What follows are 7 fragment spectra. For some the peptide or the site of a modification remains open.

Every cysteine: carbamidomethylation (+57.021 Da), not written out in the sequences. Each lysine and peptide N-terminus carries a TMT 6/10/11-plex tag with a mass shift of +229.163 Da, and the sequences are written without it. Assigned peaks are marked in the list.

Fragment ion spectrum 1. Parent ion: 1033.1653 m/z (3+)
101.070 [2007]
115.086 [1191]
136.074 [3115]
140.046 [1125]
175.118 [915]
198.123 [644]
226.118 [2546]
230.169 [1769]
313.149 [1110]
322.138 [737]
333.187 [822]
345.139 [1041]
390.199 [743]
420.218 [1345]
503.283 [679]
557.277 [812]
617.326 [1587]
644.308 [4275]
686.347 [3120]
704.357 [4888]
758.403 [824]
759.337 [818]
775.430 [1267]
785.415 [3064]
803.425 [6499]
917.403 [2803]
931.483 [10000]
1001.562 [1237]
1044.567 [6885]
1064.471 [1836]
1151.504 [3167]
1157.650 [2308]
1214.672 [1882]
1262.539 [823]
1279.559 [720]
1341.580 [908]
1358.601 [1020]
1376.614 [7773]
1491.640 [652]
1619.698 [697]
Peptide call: unknown

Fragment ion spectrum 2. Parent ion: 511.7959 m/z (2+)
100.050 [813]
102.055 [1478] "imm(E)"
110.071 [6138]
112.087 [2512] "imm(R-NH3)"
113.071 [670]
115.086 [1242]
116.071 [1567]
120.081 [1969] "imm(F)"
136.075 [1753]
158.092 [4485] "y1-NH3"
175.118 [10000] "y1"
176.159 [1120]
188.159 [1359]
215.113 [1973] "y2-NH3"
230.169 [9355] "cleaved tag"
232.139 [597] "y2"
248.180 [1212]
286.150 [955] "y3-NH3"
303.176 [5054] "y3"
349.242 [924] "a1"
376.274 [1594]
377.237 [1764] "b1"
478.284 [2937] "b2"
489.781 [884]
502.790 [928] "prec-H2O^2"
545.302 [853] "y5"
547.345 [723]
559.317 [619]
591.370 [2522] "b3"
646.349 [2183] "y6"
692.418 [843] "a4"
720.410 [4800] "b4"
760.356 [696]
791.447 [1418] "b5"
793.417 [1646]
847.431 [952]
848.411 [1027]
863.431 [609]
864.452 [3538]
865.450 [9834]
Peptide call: FTIEAGR (highly likely, 90%)
Theoretical neutral mass: 1021.5759 Da

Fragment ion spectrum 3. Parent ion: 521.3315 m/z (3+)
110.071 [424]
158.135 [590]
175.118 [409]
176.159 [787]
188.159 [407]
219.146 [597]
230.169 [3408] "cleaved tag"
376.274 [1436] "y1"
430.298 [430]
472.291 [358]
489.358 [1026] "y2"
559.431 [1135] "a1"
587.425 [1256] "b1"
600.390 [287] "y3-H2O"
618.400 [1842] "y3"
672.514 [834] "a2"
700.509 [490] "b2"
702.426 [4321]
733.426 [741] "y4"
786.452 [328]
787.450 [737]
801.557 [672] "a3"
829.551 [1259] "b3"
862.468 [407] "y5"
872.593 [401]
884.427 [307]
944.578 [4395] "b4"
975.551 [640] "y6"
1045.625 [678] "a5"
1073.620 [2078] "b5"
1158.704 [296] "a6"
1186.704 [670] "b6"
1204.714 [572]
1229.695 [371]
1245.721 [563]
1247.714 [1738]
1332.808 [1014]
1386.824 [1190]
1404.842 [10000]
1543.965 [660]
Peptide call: KLEDELK (almost certain, 98%)
Theoretical neutral mass: 1560.9695 Da

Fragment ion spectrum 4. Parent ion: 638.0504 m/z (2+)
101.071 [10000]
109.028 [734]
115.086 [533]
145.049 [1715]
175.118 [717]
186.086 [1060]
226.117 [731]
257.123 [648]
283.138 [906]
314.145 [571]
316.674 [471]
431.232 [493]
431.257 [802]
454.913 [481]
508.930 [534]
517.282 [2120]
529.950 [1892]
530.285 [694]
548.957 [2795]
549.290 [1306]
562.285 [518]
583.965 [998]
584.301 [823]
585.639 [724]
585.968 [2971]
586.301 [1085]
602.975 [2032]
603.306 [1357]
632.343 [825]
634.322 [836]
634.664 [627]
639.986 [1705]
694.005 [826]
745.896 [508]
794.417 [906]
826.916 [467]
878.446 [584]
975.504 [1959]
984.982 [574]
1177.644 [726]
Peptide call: unidentified

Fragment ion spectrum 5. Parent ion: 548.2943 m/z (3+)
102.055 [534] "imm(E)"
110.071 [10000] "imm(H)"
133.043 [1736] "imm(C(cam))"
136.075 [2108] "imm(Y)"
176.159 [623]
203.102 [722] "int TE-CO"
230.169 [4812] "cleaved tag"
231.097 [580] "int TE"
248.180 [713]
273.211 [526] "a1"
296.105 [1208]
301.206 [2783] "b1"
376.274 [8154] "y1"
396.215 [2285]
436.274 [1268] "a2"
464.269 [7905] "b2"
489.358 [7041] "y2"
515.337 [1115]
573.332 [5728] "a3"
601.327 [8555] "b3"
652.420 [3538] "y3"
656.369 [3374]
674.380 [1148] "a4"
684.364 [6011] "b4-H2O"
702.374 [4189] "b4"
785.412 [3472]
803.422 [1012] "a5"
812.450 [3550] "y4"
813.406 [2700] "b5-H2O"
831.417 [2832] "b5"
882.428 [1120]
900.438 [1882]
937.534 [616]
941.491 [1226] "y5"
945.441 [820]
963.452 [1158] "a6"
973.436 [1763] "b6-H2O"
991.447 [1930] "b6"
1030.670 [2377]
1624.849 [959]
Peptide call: AYHTECYLK (almost certain, 99%)
Theoretical neutral mass: 1641.8591 Da

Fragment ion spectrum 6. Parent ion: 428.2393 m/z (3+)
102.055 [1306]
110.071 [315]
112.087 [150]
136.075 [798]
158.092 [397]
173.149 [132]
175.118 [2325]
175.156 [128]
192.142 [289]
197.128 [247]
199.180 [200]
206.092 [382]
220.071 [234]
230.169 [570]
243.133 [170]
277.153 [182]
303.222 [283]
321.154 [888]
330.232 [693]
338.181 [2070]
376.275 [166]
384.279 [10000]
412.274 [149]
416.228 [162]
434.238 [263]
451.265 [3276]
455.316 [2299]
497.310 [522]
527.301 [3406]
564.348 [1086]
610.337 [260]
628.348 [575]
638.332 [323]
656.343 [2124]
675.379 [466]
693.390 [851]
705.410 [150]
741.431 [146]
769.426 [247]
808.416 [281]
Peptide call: no reliable match

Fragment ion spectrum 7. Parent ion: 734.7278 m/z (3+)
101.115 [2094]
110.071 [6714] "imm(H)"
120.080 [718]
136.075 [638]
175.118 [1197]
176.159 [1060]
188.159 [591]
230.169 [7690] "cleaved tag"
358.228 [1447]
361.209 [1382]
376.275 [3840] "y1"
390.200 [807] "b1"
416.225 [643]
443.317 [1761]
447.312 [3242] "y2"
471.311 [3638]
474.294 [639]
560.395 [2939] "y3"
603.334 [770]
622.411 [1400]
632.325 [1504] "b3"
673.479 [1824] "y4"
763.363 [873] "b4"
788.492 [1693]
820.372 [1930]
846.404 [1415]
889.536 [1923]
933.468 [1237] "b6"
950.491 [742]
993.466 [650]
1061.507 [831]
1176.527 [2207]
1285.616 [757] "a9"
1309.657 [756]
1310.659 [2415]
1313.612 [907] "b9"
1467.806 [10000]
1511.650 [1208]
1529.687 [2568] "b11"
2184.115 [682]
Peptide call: CLEMGLQDHTDIIAK (almost certain, 99%)
Theoretical neutral mass: 2201.1590 Da

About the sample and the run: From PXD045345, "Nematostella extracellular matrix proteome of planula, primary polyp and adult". The biological source of the sample is Nematostella vectensis. Protein digestion was performed with trypsin. The measurements were made on Q Exactive.